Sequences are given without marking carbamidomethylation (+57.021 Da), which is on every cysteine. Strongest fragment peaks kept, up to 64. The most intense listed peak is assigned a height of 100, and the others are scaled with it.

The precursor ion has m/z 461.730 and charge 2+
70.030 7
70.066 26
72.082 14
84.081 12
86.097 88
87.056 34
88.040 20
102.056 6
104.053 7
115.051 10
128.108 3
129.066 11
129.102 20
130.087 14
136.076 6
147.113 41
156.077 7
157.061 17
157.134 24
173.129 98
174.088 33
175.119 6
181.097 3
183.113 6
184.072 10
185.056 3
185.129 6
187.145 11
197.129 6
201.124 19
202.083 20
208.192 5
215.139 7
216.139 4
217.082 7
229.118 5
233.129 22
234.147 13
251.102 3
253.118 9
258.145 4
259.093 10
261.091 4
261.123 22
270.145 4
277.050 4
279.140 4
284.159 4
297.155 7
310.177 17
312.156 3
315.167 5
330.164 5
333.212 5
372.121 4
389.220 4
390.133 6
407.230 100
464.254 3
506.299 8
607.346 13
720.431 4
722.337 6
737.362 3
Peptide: SLEEMVSK - high
Formula: C38H67N9O15S; Intensity explained: 41%; Backbone bonds with an ion: 6 of 7; Protein match: 6-phosphogluconate dehydrogenase, decarboxylating (PGD, A0ABI8A0Y7); Location: 57-64; Order not shown by the fragments: S1-L2
Fragment matches:
  72.082 immonium V
  84.081 immonium K-17
  86.097 immonium L/I
  102.056 immonium E
  104.053 immonium M
  129.102 y_1-18
  130.087 y_1-17
  147.113 y_1
  173.129 a_2
  183.113 b_2-18
  201.124 b_2
  234.147 y_2
  297.155 y_5^2
  312.156 b_3-18
  330.164 b_3
  333.212 y_3
  372.121 EEM-18 internal
  390.133 EEM internal
  464.254 y_4
  722.337 y_6
Another precursor seems to contribute: NSITVPYK (2+), giving b_2 202.083, y_2 310.177, b_3 315.167, y_3 407.230, y_4 506.299, y_5 607.346, y_6 720.431

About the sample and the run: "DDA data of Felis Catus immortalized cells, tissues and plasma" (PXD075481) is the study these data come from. The material is from Felis catus. Conditions of this sample: material: brain tissue; health: healthy. Protease for the digest: trypsin. The instrument in this experiment was Q Exactive HF; ions were fragmented by HCD.